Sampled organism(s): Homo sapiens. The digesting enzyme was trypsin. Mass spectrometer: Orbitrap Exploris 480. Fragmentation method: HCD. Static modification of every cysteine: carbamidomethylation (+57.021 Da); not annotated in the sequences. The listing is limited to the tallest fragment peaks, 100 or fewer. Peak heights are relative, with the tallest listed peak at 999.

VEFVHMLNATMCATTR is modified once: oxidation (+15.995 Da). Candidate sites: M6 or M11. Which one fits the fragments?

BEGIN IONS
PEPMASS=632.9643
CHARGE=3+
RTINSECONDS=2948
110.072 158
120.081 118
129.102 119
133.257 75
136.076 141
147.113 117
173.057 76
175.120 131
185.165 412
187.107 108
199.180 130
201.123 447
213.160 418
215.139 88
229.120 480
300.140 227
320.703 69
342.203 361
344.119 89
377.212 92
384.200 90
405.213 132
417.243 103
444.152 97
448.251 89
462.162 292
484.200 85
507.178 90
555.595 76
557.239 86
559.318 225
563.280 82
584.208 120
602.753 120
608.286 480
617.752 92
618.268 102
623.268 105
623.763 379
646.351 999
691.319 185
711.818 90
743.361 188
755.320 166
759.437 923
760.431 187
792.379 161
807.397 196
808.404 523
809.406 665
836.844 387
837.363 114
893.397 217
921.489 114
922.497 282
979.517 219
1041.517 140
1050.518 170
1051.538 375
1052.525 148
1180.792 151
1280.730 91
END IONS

The modification sits at M11, so the peptide is VEFVHMLNATM[Oxidation]CATTR. For b6 at 743.361, y6 at 755.320 and b9 at 1041.517, M11 gives a match and placement on M6 gives none.

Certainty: 0.99
Assigned peaks: 608.286 is y5, 229.120 is b2, 201.123 is a2, 743.361 is b6, 691.319 is y6-CH4SO, 755.320 is y6, 110.072 is immonium H, 1041.517 is b9, 175.120 is y1, 120.081 is immonium F, 377.212 is y3, 711.818 is y12(2+), 448.251 is y4, 563.280 is b10-NH3(2+)